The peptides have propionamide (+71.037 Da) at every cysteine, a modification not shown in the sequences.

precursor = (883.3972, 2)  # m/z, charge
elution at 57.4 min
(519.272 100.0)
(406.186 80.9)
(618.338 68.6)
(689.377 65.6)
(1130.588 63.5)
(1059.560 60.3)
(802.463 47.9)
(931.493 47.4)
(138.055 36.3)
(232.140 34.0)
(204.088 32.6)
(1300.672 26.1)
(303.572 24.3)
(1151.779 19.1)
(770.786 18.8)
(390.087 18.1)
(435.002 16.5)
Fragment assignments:
519.272,y4+
406.186,y3+
618.338,y5+
689.377,y6+
1130.588,y10+
1059.560,y9+
802.463,y7+
931.493,y8+
232.140,y2+
1300.672,y12-CH4SO+
Possible sequences:
1) DGDNSM[Oxidation]AQELAVLCGR [secure]
Chemical formula: C69H116N22O28S2 | Precursor error: +1.6 ppm | Matched intensity: 78% | Protein match: Cubilin (CUBN, F1MKV7) | Protein positions: 2038-2053

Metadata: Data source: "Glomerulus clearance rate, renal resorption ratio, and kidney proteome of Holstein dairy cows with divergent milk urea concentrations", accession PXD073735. Source organism: Bos taurus. Conditions of this sample: strain: German Holstein; material: kidney cortex and medulla; medium: total mixed ration, 15% crude protein. Proteolytic enzyme: trypsin. MS used: Q Exactive HF.